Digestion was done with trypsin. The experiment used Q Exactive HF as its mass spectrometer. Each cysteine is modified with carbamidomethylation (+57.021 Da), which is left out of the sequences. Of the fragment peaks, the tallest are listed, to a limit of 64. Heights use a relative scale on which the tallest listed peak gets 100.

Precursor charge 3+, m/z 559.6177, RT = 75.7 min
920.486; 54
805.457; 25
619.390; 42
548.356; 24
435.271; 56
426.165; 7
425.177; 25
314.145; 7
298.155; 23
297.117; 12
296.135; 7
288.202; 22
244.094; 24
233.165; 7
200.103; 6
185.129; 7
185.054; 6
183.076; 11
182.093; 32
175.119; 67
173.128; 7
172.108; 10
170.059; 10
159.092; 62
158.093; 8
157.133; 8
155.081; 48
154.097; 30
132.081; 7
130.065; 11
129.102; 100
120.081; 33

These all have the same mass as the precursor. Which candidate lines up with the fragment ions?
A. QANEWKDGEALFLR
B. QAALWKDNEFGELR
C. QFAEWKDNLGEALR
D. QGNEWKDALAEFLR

Answer: A

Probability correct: 99%
Annotation: y1 175.119, W immonium 159.092, y3 435.271, y8 920.486, y5 619.390, F immonium 120.081, b2-H2O 182.093, y7 805.457, b4-H2O 425.177, y4 548.356, internal-NE 244.094, y2 288.202, b3-NH3 297.117, b2-NH3 183.076, a2 172.108, y1-NH3 158.093, internal-AL-CO 157.133, b4-NH3 426.165, internal-AL 185.129, b3-H2O 296.135, b3 314.145, b2 200.103